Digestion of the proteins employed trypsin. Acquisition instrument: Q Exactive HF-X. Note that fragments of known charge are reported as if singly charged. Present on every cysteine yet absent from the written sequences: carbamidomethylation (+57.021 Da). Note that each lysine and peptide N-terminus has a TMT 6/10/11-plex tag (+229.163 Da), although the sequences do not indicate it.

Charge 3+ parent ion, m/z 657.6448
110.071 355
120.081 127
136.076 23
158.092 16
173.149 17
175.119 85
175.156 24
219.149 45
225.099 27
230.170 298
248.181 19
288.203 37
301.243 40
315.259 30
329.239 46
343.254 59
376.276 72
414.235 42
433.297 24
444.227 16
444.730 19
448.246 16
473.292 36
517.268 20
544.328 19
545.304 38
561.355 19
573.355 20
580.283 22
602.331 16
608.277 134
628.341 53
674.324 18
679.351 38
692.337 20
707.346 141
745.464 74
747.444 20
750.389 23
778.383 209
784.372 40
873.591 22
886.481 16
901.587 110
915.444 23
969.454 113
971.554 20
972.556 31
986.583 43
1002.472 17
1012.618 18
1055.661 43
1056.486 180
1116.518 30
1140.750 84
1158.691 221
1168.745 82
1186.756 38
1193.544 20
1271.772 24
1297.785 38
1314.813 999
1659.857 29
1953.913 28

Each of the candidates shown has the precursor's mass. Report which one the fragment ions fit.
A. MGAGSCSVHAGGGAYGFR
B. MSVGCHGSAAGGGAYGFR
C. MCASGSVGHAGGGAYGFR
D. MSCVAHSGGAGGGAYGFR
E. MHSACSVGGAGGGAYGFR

Answer D: MSCVAHSGGAGGGAYGFR. Number of matched b and y ions: 3 for A, 4 for B, 3 for C, 12 for D and 5 for E.

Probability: 99%
Labelled peaks: Imm-H 110.071, Imm-F 120.081, Imm-Y 136.076, y1-NH3 158.092, y1 175.119, tag ion 230.170, b2 448.246, a3 580.283, b3 608.277, a4 679.351, b4 707.346, a5 750.389, b5 778.383, y8 784.372, b6 915.444, y11 969.454, b7 1002.472, y12 1056.486, b9 1116.518, y13 1193.544